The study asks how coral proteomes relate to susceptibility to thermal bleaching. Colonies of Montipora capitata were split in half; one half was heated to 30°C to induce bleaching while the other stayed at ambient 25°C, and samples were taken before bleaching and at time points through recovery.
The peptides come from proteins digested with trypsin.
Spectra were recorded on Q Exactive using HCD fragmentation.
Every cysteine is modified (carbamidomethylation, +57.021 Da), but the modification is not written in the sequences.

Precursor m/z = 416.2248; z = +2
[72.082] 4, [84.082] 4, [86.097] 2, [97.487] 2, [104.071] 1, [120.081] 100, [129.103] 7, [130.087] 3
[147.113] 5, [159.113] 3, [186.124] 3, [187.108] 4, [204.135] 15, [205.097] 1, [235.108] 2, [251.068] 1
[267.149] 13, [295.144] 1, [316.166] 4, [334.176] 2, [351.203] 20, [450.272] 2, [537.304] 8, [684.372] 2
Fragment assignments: 147.113 (y1 +K) | 204.135 (y2 +G) | 351.203 (y3 +F) | 450.272 (y4 +V) | 537.304 (y5 +S) | 684.372 (y6 +F) | 295.144 (b2 +FF) | 129.103 (y1-H2O) | 130.087 (y1-NH3) | 186.124 (y2-H2O) | 187.108 (y2-NH3) | 334.176 (y3-NH3) | 267.149 (a2) | 205.097 (internal FG) | 235.108 (internal FS) | 72.082 (Imm-V) | 84.082 (Imm-K-NH3) | 120.081 (Imm-F)
Best candidate: FFSVFGK, probability 99%
PTMs: none
Calculated monoisotopic mass: 830.4327 Da
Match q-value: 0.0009
Neutral mass: 830.435 Da